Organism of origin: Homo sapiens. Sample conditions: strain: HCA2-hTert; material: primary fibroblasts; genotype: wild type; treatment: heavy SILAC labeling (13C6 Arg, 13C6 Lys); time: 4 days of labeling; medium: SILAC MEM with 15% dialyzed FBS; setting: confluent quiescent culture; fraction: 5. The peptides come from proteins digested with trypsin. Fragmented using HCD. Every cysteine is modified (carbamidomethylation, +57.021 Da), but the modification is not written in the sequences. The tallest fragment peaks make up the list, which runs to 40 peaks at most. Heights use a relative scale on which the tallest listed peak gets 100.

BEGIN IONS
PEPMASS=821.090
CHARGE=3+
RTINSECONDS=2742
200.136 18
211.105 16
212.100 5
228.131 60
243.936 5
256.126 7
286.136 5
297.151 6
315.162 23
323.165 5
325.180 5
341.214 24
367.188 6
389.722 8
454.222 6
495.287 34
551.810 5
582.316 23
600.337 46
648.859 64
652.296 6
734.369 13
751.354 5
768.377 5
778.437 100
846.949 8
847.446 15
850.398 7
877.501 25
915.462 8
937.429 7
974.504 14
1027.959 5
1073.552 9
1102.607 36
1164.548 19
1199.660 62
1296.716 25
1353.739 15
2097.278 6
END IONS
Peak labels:
  341.214 y(3) +PPK
  495.287 y(5) +PG
  582.316 y(6) +S
  778.437 y(8) +PV
  389.722 y(8)^2
  877.501 y(9) +V
  1102.607 y(11) +PQ
  551.810 y(11)^2
  1199.660 y(12) +P
  600.337 y(12)^2
  1296.716 y(13) +P
  648.859 y(13)^2
  1353.739 y(14) +G
  846.949 y(17)^2 +PNQ
  974.504 y(20)^2 +PAS
  1073.552 y(22)^2 +PT
  228.131 b(2) +NL
  315.162 b(3) +S
  768.377 b(8)
  1164.548 b(12)
  211.105 b(2)-NH3
  297.151 b(3)-H2O
  751.354 b(8)-NH3
  200.136 a(2)
  212.100 int PN
  256.126 int PAS
  286.136 int SPT
  323.165 int PPQ
  325.180 int PQV
  454.222 int PTPAS
  847.446 y(17)^2 iso1
Best hit: NLSPTPASPNQGPPPQVPVSPGPPK via the M+1 peak (confidence 0.90)
Monoisotopic mass: 2459.2809 Da; Intensity explained: 92%; Order taken from the database: N1-L2, P4-T5, P6-S8, P9-Q11, P15-Q16, P18-V19, P21-G22, P23-K25